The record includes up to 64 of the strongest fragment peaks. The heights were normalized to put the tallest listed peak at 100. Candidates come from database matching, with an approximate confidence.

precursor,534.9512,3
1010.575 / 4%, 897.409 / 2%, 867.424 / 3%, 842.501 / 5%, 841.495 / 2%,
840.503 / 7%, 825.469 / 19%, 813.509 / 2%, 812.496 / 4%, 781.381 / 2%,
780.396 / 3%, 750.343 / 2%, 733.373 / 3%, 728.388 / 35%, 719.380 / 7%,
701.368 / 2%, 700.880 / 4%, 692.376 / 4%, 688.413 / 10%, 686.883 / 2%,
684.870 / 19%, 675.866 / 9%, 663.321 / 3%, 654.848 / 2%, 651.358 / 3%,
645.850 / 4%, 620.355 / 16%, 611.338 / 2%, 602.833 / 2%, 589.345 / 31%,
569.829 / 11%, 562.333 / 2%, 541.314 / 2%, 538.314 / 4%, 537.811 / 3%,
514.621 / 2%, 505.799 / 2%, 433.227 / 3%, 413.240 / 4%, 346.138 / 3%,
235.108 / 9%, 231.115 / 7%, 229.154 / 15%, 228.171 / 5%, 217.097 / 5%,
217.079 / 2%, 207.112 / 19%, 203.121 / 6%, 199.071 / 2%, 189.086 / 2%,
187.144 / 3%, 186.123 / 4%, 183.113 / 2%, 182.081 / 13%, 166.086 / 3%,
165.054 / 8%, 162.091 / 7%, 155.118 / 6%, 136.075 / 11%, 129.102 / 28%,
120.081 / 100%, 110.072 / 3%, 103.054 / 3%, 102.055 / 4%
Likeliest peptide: FSETGAGKHVPRAVF, near certain, 99%
PTMs: none | Molecular formula: C73H111N21O20 | Calculated monoisotopic mass: 1601.8314 Da | Mass error: +0.2 ppm | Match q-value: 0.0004 | Precursor neutral mass: 1601.832 Da
Ions assigned:
m/z 166.09: y1
m/z 589.35: y5
m/z 688.41: y6
m/z 825.47: y7
m/z 413.24: y7 2+
m/z 1010.58: y9
m/z 505.80: y9 2+
m/z 541.31: y10 2+
m/z 569.83: y11 2+
m/z 620.36: y12 2+
m/z 684.87: y13 2+
m/z 728.39: y14 2+
m/z 235.11: b2
m/z 719.38: b14 2+
m/z 611.34: y12-H2O 2+
m/z 675.87: y13-H2O 2+
m/z 217.10: b2-H2O
m/z 346.14: b3-H2O
m/z 897.41: b9-H2O
m/z 207.11: a2
m/z 186.12: int. GK
m/z 189.09: int. SE-CO
m/z 199.07: int. SE-H2O
m/z 217.08: int. SE
m/z 102.06: immonium E
m/z 110.07: immonium H
m/z 120.08: immonium F

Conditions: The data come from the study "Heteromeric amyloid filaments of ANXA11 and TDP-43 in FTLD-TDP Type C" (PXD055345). Origin (species): Homo sapiens. Sample conditions: material: prefrontal cortex, sarkosyl-insoluble filament extract; clinical group: FTLD-TDP type C; extract: sarkosyl-insoluble, chymotrypsin digest; fraction: 5. enzyme=chymotrypsin. These are HCD spectra acquired on Q Exactive Plus.